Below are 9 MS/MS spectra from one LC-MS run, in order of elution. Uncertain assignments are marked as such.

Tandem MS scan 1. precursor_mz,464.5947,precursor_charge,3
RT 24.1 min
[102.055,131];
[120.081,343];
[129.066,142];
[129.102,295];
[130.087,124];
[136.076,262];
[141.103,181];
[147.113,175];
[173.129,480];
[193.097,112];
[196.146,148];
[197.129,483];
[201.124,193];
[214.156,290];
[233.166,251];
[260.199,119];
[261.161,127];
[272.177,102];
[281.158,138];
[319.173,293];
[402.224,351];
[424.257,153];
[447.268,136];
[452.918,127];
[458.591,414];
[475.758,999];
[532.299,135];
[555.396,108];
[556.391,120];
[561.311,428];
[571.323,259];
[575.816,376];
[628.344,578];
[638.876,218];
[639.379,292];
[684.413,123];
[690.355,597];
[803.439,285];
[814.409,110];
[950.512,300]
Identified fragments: none
Match: unassigned

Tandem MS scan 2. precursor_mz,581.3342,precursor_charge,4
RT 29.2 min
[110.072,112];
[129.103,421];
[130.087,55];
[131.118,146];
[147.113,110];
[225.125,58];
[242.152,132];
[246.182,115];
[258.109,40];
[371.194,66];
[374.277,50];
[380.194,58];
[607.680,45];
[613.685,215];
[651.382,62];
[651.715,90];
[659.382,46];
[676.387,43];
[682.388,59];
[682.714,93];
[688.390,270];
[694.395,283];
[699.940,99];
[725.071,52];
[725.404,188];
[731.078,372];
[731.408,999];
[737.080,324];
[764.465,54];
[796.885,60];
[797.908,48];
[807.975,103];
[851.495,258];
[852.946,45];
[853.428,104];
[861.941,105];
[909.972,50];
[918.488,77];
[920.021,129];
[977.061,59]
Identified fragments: none
Match: no peptide assigned

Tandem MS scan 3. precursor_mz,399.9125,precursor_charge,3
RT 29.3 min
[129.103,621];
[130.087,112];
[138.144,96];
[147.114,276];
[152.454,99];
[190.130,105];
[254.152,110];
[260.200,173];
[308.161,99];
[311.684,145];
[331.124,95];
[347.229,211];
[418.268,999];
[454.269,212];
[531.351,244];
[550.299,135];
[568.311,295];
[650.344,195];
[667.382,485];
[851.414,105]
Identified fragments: y1-H2O (129.103), y1-NH3 (130.087), y1 (147.114), y2 (260.200), b3-H2O (308.161), y3 (347.229), y4 (418.268), b4 (454.269), y5 (531.351), b5-H2O (550.299), b5 (568.311), b6 (667.382)
Match: [Glu->pyro-Glu]-ETIKNVLASLK
ID confidence: 75%
Alternatives: anything else, 25%

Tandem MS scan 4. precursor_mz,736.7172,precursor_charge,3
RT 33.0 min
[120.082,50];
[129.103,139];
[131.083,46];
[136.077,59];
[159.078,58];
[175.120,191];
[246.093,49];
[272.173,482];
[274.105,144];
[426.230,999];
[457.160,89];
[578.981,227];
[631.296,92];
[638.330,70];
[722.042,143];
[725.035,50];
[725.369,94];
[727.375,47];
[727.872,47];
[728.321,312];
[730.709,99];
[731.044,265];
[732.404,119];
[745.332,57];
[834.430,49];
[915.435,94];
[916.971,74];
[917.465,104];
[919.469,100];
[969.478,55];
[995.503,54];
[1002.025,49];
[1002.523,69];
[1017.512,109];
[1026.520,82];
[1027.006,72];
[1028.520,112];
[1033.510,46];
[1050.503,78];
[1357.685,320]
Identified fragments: none
Match: unassigned

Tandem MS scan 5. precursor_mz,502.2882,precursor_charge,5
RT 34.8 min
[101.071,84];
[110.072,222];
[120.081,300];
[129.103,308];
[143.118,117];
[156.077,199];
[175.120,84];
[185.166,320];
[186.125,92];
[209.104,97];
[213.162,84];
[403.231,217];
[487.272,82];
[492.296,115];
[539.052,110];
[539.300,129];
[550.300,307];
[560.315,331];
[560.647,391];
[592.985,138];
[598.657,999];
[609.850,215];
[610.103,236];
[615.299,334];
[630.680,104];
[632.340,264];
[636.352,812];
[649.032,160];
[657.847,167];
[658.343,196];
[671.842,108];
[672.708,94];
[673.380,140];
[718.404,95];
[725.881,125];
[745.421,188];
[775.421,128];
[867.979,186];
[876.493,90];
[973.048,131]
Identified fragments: a2 (101.071), imm H (110.072), imm F (120.081), y1 (175.120), b5 (492.296), y17+++ (649.032), y18+++ (672.708), y19+++ (718.404), y12++ (725.881), y13++ (775.421), y15++ (867.979), y17++ (973.048)
Match: AGIIHAPIGKVS[Formyl]FDTTKLVENLR
ID confidence: 15%
Alternatives: AGIIHAPIGKVSFDT[Formyl]TKLVENLR, 10%; AGIIHAPIGKVSFDTT[Formyl]KLVENLR, 10%; anything else, 65%

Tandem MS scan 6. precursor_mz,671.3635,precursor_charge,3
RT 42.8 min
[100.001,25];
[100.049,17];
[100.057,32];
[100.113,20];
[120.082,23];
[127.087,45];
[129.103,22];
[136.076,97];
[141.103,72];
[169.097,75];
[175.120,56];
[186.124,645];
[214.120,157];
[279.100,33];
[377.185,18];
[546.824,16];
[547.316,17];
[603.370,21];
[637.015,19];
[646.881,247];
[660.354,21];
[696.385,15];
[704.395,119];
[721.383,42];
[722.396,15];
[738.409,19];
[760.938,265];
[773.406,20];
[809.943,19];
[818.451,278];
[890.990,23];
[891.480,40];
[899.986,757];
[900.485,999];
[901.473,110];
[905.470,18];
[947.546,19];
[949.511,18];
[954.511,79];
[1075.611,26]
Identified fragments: none
Match: unknown

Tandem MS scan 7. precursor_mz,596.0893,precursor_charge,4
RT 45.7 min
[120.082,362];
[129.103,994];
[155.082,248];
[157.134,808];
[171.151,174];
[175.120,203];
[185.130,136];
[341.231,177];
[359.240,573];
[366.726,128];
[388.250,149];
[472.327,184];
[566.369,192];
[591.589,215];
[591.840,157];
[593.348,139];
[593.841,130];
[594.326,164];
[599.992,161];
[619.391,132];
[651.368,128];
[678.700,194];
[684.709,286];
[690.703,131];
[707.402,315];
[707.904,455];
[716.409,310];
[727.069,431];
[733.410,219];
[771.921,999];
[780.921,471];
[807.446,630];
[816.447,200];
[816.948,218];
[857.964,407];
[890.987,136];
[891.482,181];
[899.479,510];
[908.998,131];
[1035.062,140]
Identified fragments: none
Match: not identified

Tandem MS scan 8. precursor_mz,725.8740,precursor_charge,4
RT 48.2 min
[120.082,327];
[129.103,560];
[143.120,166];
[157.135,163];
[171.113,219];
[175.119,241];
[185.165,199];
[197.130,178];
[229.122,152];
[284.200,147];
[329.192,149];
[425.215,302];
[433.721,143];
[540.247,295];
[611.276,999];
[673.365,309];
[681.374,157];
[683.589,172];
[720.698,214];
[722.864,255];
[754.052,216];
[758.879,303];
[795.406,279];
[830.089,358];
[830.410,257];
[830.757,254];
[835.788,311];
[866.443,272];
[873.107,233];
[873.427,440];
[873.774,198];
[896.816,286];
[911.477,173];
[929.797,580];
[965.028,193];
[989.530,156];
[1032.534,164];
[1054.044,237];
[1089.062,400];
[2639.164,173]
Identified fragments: a2 (143.120), b2 (171.113), y1 (175.119), DI internal (229.122), b3 (284.200), y3 (425.215), y8++ (433.721), y4 (540.247), y5 (611.276), y13++ (722.864), y7 (795.406), y23+++ (830.089), y8 (866.443), y24+++ (873.107), y26+++ (929.797), b21++ (1089.062)
Match: IGIETEGKDDITLAKEVAEAALADYSR with a sodium ion in place of a proton (+21.982 Da); the site is not settled
ID confidence: 40%
Alternatives: anything else, 60%

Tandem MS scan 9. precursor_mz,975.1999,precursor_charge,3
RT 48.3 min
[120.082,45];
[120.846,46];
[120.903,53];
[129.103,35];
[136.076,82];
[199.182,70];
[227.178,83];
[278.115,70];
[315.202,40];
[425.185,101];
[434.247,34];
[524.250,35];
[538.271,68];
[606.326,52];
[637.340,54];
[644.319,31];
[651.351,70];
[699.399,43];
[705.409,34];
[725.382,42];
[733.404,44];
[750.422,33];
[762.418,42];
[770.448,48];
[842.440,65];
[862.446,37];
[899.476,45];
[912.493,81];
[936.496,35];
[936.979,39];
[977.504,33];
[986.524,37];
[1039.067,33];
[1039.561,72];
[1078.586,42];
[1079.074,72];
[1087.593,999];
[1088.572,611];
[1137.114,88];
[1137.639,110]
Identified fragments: imm F (120.082), y1-H2O (129.103), imm Y (136.076), a2 (199.182), b2 (227.178), y4 (434.247), b5 (651.351), y8 (762.418), y22++ (1137.114)
Match: ILYNFIPPYN[Deamidated]ATVVDKLQAAGTVMVGK
ID confidence: 40%
Alternatives: ILYNFIPPYNATVVDKLQ[Deamidated]AAGTVMVGK, 10%; anything else, 50%

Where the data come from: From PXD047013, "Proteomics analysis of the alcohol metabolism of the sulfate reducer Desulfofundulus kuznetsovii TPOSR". The sample was obtained from Desulfofundulus sp. TPOSR. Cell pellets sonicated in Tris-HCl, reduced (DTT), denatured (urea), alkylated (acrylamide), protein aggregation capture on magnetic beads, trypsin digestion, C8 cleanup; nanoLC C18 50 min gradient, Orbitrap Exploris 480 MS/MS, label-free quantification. Sample conditions: strain: TPOSR (DSM 110707); genome: GCF_011393055.1; material: cells; treatment: lactate (20 mM) as electron donor; time: mid-exponential phase. Peptides were generated by digestion with trypsin. Acquisition: HCD on Orbitrap Exploris 480.